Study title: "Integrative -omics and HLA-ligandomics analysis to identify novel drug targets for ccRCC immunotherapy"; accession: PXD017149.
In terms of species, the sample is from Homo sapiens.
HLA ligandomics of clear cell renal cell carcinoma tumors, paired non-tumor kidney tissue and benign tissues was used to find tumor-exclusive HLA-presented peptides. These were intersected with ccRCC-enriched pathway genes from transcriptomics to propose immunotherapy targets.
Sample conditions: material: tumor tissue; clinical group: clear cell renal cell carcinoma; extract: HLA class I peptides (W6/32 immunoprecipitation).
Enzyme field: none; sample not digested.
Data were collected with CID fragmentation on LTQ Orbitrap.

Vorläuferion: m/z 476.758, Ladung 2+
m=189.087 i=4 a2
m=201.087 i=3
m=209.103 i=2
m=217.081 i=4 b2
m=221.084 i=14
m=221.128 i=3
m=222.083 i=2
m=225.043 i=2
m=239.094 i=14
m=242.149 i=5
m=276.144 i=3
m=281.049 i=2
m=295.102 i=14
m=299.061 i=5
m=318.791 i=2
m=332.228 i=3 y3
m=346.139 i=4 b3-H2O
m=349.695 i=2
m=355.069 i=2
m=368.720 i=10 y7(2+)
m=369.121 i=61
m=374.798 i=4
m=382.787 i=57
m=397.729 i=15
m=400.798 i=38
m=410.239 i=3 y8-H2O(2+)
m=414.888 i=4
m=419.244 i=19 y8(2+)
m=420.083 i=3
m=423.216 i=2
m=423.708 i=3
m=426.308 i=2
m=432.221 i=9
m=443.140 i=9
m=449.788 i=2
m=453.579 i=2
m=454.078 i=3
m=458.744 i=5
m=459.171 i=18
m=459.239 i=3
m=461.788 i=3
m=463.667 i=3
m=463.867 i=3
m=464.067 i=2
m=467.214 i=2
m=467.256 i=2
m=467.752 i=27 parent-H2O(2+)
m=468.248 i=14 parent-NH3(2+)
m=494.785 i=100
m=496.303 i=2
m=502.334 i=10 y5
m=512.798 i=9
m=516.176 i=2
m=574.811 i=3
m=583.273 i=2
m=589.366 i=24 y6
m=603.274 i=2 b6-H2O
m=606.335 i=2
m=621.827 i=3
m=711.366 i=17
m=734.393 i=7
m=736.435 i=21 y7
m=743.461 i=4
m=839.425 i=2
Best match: DTFSGIGKK (firm, 99%)
Theoretical neutral mass: 951.5025 Da; Backbone bonds with an ion: 5 of 8; Organism: Homo sapiens; Order not shown by the fragments: G5-I6, G7-K9